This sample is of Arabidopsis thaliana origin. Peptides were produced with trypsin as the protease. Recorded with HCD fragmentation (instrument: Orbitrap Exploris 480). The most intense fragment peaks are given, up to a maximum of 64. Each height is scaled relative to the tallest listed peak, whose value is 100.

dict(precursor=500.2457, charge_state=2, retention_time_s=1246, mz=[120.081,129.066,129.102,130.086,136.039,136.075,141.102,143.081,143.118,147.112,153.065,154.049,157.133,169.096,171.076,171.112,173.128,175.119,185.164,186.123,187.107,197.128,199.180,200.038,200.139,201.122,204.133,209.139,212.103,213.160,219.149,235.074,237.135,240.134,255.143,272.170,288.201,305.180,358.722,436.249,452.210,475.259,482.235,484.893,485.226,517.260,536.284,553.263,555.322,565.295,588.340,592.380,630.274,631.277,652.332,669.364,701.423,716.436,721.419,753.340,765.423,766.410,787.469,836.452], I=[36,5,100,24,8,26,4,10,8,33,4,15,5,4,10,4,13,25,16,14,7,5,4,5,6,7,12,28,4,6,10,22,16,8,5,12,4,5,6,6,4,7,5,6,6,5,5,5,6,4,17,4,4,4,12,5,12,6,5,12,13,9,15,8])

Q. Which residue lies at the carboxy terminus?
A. Lysine, symbol K.

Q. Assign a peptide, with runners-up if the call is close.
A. {"SM[+15.9949]LSIM[+15.9949]ASK": "very high, 99%"}

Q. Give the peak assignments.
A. 147.112: y(1), 305.180: y(3), 452.210: y(4), 565.295: y(5), 652.332: y(6), 765.423: y(7), 235.074: b(2), 129.102: y(1)-H2O, 130.086: y(1)-NH3, 171.076: b(2)-CH4SO

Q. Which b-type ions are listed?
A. b2.

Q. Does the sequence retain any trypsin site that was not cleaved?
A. There are none.

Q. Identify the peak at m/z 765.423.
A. m/z 765.423 is due to y(7), that is, the last 7 residues (LSIMASK), charge 1+.

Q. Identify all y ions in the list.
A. y1, y3, y4, y5, y6 and y7.